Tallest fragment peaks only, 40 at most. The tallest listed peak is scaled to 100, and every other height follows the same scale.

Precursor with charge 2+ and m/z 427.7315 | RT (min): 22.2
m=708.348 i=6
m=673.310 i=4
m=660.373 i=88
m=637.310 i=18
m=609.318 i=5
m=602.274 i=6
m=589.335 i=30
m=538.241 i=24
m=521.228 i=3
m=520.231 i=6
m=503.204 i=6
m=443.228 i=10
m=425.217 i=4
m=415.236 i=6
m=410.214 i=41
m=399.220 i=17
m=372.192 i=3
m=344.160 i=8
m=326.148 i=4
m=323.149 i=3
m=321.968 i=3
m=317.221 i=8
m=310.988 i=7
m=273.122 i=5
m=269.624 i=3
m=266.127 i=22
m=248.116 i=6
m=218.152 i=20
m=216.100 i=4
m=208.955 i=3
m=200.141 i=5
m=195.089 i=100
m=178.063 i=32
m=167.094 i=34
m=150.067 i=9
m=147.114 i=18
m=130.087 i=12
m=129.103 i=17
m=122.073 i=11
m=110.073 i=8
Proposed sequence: GHAGSQVAK - 99%
Modifications: none | Molecular formula: C35H59N13O12 | Monoisotopic mass: 853.4406 Da | Share of listed intensity explained: 76% | Species: Homo sapiens | Residues the ladder does not order: S5-Q6
Marked peaks:
| m/z | ion |
|---|---|
| 195.09 | b2 |
| 660.37 | y7 |
| 167.09 | a2 |
| 589.34 | y6 |
| 538.24 | b6 |
| 266.13 | b3 |
| 218.15 | y2 |
| 147.11 | y1 |
| 637.31 | b7 |
| 399.22 | y8 2+ |
| 129.10 | y1-H2O |
| 130.09 | y1-NH3 |
| 344.16 | int(AGSQ) |
| 110.07 | immonium H |
| 317.22 | y3 |
| 248.12 | b3-H2O |
| 708.35 | b8 |
| 520.23 | b6-H2O |
| 609.32 | a7 |
| 200.14 | y2-H2O |
| 273.12 | int(GSQ) |
| 216.10 | int(SQ) |
| 372.19 | int(GSQV) |
| 323.15 | b4 |
| 269.62 | b6 2+ |

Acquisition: Sample species: Homo sapiens. Fragmentation mode: HCD.